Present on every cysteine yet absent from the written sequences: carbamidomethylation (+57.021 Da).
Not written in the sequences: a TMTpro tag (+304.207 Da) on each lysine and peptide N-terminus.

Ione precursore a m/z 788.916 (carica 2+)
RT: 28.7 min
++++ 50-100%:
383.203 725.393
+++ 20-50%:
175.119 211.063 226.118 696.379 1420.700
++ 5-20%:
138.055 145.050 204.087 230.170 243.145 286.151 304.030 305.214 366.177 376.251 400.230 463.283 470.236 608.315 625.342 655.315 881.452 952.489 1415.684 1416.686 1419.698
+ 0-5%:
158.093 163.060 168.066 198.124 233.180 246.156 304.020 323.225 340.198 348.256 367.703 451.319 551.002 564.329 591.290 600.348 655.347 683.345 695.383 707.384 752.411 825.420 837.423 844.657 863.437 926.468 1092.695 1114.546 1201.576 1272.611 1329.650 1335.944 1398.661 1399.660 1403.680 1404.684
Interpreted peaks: {"158.093": "y1-NH3+", "175.119": "y1+", "286.151": "y2-NH3+", "305.214": "whole tag", "348.256": "a1+", "376.251": "b1+", "383.203": "y3-NH3+", "400.230": "y3+", "463.283": "b2+", "564.329": "b3+", "608.315": "y5-NH3+", "625.342": "y5+", "696.379": "y6+", "752.411": "b5+", "825.420": "y7+", "863.437": "b6-H2O+", "881.452": "b6+", "926.468": "y8+", "952.489": "b7+", "1114.546": "y10+", "1201.576": "y11+"}
Possible peptides:
1. ASTSTEAPQPQR [almost certain]
Modified residues: only the fixed ones
Theoretical neutral mass: 1575.8177 Da
Intensity explained: 36%
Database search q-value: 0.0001
Protein: Lipopolysaccharide-responsive and beige-like anchor protein (Lrba, A0A0G2JYR4)
Protein's organism: Rattus norvegicus
Observed mass: 1575.817 Da
Order not shown by the fragments: P8-Q9, P10-Q11

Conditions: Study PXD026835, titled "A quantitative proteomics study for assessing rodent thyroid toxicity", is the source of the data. In terms of species, the sample is from Rattus norvegicus. Sample conditions: strain: Wistar (RjHan:WI), male; material: liver; fraction: 2. Protein digestion was performed with trypsin. Tandem mass spectra were obtained on Q Exactive HF by means of HCD fragmentation.